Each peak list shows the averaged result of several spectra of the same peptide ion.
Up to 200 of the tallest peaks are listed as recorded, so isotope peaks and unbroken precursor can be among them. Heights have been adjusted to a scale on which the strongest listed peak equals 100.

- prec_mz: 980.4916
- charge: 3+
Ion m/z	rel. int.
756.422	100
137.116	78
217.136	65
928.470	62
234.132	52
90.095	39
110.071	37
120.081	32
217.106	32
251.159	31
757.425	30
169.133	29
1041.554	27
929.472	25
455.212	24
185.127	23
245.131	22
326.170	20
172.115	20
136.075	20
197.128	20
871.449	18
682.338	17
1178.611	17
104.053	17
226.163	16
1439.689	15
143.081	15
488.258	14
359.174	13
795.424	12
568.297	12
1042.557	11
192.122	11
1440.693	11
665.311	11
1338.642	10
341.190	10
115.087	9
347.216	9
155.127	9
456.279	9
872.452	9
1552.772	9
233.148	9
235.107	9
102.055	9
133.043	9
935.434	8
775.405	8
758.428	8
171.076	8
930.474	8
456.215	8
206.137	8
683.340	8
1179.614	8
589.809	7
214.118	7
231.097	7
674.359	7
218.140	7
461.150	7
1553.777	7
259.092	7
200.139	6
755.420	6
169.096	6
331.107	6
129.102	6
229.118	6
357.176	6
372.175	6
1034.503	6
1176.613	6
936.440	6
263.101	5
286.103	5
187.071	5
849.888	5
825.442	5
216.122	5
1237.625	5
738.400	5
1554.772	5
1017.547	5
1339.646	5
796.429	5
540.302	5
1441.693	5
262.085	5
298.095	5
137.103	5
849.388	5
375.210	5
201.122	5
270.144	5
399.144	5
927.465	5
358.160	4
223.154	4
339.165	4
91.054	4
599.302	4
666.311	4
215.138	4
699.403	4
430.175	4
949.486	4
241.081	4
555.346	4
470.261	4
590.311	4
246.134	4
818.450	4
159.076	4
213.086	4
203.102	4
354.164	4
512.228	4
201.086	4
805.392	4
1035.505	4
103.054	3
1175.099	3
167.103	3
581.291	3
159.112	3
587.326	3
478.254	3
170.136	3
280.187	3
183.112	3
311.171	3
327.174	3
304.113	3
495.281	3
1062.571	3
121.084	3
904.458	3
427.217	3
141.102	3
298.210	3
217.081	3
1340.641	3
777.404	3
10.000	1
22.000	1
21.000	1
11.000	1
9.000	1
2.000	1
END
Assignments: 488.26 is y10^2, 245.13 is b2 +ML, 359.17 is b3 +N, 777.40 is b13^2, 427.22 is b7-17^2, 849.39 is b14-17^2, 217.14 is a2, 102.06 is immonium E, 104.05 is immonium M, 110.07 is immonium H, 218.14 is a2 iso1, 246.13 is b2 iso1, 849.89 is b14-17^2 iso1
Best hit: MLNK(+58.01)PVEELNIITC(+58.01)HLGNGGSVSAIR(+58.01) (uncertain, 60%)

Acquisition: The sample analysed here came from Escherichia coli. The experiment used HCD for fragmentation.